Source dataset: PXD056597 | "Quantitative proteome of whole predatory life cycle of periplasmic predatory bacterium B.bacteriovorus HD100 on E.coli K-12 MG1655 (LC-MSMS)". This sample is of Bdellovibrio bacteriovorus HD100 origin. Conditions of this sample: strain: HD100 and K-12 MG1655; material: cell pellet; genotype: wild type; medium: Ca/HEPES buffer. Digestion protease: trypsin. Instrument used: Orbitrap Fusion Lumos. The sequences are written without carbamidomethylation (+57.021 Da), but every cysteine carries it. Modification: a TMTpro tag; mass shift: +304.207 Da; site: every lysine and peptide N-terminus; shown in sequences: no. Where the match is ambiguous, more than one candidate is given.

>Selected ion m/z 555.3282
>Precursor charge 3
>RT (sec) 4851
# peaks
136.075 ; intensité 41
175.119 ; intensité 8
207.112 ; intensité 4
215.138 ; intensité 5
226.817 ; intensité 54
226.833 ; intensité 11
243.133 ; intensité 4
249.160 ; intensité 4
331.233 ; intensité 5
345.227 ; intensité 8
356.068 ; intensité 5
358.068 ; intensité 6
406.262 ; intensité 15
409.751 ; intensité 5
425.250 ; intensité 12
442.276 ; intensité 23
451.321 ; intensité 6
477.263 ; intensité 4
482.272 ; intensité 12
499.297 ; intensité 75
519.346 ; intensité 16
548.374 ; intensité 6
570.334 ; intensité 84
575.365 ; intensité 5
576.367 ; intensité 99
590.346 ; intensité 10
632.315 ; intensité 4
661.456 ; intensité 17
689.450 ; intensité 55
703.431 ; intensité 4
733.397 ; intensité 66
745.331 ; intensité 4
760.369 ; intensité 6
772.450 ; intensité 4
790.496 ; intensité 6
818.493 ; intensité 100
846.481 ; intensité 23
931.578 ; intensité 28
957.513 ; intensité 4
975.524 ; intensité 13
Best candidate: TLGIELYAGPGLR, firm
Mods: only the fixed ones; Formula: C70[13C]7H127N17[15N]2O21; Calculated monoisotopic mass: 1662.9629 Da; Precursor error: -0.1 ppm; Share of listed intensity explained: 83%; Bonds covered: 11 of 12; Taxon: Bdellovibrio bacteriovorus; Precursor neutral mass: 1662.963 Da
Matched peaks: 136.08 is imm(Y) | 175.12 is y1+ | 215.14 is internal-IE-CO | 243.13 is internal-IE | 345.23 is y3+ | 406.26 is b1+ | 425.25 is y4-NH3+ | 442.28 is y4+ | 482.27 is y5-NH3+ | 499.30 is y5+ | 519.35 is b2+ | 548.37 is a3+ | 570.33 is y6+ | 576.37 is b3+ | 661.46 is a4+ | 689.45 is b4+ | 733.40 is y7+ | 790.50 is a5+ | 818.49 is b5+ | 846.48 is y8+ | 931.58 is b6+ | 957.51 is y9-H2O+ | 975.52 is y9+